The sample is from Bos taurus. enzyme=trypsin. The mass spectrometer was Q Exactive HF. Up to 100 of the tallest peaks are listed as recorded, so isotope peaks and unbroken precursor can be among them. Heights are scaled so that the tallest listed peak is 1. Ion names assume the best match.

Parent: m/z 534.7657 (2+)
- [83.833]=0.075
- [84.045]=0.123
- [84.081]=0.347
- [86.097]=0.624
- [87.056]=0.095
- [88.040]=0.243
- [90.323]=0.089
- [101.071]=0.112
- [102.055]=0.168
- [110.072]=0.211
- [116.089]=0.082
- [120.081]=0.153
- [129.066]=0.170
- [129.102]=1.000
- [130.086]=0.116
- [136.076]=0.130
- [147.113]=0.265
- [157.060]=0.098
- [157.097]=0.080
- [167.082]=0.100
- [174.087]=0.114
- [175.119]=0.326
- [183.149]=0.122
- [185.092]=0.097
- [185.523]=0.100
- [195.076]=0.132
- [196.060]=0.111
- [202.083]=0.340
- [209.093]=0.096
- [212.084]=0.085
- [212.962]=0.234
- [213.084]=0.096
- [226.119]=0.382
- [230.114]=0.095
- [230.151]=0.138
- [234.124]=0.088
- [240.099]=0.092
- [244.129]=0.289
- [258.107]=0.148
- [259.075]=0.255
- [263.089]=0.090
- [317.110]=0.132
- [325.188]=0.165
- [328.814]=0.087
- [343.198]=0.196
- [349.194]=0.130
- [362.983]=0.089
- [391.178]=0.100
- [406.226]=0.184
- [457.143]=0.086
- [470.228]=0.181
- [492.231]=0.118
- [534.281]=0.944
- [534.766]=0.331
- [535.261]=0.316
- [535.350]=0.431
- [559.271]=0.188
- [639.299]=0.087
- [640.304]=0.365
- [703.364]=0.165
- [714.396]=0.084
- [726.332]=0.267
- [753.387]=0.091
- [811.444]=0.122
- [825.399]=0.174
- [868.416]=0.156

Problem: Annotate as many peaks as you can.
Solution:
263.089  y2
391.178  y3
492.231  y4
639.299  y5
726.332  y6
825.399  y7
244.129  b2
343.198  b3
226.119  b2-H2O
325.188  b3-H2O
88.040  a1
534.766  parent++
84.045  E-H2O immonium
84.081  K-NH3 immonium
102.055  E immonium
120.081  F immonium

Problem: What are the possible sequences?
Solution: {"DKVSFTKDE": "firm, 99%"}
Likely also present: NSDISQSYR, 2+, precursor 535.25. Ions: y1 175.119, b2 202.083, b3 317.110, y5 640.304, y6 753.387, y7 868.416